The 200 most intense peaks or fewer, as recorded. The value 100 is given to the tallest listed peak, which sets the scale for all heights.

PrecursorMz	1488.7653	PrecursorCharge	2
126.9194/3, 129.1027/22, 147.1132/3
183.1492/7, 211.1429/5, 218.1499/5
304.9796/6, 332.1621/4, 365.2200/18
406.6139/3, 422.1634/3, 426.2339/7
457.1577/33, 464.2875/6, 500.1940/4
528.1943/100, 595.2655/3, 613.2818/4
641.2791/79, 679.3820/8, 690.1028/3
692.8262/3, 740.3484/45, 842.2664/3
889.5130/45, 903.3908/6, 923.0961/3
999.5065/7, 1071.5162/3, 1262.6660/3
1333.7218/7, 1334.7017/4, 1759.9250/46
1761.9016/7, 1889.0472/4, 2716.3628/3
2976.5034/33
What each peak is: y1 +K = 147.1132, y2 +A = 218.1499, y3 +F = 365.2200, y4 +V = 464.2875, y6 +SQ = 679.3820, y8 +PL = 889.5130, y12 = 1333.7218, y16 = 1759.9250, b4 = 457.1577, b5 +A = 528.1943, b6 +I = 641.2791, b7 +V = 740.3484, y1-H2O = 129.1027, a6 = 613.2818, int(PL-CO) = 183.1492, int(PL) = 211.1429, int(PLSQ) = 426.2339
Best hit: (pyro)-QTEDAIVYSVKPLTDAEMLPLSQVFAK [near certain, 99%]
Modified residues: cyclisation to pyroglutamate on the N-terminus | Backbone bonds with an ion: 12 of 26 | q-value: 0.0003 | Organism: Bacillus subtilis | Precursor neutral mass: 2975.516 Da

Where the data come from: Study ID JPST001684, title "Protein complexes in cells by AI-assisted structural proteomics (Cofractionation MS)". The sample was obtained from Bacillus subtilis subsp. subtilis str. 168. Sample conditions: strain: 168. The peptides result from digestion with trypsin. The data come from Q Exactive.